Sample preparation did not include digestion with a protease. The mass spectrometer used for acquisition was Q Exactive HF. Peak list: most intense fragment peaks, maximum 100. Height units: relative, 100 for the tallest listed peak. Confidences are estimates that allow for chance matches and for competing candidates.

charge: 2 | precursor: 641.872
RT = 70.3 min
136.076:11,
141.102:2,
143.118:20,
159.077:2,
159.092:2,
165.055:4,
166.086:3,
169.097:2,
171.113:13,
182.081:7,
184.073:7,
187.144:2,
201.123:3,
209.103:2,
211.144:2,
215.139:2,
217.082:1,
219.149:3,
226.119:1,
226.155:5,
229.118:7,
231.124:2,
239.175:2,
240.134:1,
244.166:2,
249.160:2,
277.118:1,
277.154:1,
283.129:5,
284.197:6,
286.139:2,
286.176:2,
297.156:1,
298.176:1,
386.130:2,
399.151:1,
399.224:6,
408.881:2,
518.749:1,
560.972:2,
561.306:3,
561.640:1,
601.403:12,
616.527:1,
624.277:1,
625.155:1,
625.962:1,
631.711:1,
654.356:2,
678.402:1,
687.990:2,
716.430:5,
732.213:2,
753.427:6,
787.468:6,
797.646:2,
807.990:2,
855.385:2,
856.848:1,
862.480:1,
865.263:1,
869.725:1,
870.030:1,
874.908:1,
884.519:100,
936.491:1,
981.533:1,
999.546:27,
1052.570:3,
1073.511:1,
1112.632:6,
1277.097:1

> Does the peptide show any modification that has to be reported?
Modifications to report: none.

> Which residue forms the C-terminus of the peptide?
Leucine or isoleucine, symbol L/I.

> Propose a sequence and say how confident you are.
GIIDPADTRLVL
Probability correct: 0.99

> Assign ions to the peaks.
  601.403 y5
  716.430 y6
  787.468 y7
  884.519 y8
  999.546 y9
  1112.632 y10
  171.113 b2
  284.197 b3
  399.224 b4
  1052.570 b10
  981.533 y9-H2O
  143.118 a2
  141.102 int PA-CO
  169.097 int PA
  201.123 int ID-CO
  217.082 int DT
  229.118 int ID
  399.151 int DPAD
  654.356 int PADTRL